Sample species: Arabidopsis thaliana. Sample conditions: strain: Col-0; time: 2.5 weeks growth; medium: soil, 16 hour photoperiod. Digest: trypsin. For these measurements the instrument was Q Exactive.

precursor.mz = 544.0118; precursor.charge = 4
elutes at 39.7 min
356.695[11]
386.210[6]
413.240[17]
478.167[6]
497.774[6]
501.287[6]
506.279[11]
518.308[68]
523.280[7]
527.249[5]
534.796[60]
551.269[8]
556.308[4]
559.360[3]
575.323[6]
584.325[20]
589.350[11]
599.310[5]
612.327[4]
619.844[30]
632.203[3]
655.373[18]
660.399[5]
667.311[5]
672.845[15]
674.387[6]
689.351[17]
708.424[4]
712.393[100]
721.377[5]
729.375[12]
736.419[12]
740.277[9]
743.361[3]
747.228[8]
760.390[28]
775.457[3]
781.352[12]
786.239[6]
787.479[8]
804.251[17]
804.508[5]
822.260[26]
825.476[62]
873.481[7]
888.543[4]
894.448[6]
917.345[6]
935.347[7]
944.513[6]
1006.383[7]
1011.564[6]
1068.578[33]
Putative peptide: AGSM(ox)DN(deam)GDGIAVGWLGHPVFR (90%)
PTMs: oxidation on M4 and deamidation on N6 | Monoisotopic mass: 2172.0058 Da | Mass error: +5.6 ppm | Share of listed intensity explained: 69% | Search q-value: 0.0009 | Protein: Photosystem II CP47 reaction center protein (psbB, P56777) | Position in protein: 327-347 | Order not fixed by the main ion series: A1-D5, N6-G9, P18-R21
Assigned peaks: y6++ 356.695, y7++ 413.240, b5+ 478.167, y8-NH3++ 497.774, y4-NH3+ 501.287, y8++ 506.279, y4+ 518.308, y9++ 534.796, y10++ 584.325, y11++ 619.844, b7-H2O+ 632.203, y5+ 655.373, y6+ 712.393, b8-H2O+ 747.228, b9-H2O+ 804.251, b9+ 822.260, y7+ 825.476, b10-H2O+ 917.345, b10+ 935.347, b11+ 1006.383, y8+ 1011.564, y9+ 1068.578